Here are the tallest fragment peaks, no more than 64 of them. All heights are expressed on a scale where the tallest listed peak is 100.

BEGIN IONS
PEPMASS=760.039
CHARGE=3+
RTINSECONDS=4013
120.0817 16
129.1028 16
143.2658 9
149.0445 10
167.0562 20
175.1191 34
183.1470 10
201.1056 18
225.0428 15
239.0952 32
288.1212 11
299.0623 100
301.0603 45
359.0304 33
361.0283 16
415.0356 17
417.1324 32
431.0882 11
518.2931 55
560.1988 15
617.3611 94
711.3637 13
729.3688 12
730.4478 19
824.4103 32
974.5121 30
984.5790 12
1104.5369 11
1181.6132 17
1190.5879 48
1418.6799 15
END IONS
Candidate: STGEIGIAMPMSEDEIVTIER, probability 0.90
Modifications: none
Elemental formula: C95H160N24O36S2
Calculated monoisotopic mass: 2277.0868 Da
Intensity explained: 42%
Bond coverage: 8 of 20
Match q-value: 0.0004
From protein: Probable branched-chain-amino-acid aminotransferase (BruAb2_0299, Q579F2)
Location: 64-84
Order not fixed by the main ion series: S1-A8, P10-M11, S12-E13, D14-E15, T18-E20
Peak assignments:
175.1191  y1
288.1212  internal-TGE
518.2931  y4
560.1988  internal-PMSED
617.3611  y5
711.3637  b8-H2O
729.3688  b8
730.4478  y6
974.5121  y8
1190.5879  y10
1418.6799  y12

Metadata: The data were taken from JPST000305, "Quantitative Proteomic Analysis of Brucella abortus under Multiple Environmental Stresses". Species of origin: Brucella abortus. Recorded for this sample: strain: 104-M; material: cells. Protease used: trypsin. The instrument used was Q Exactive.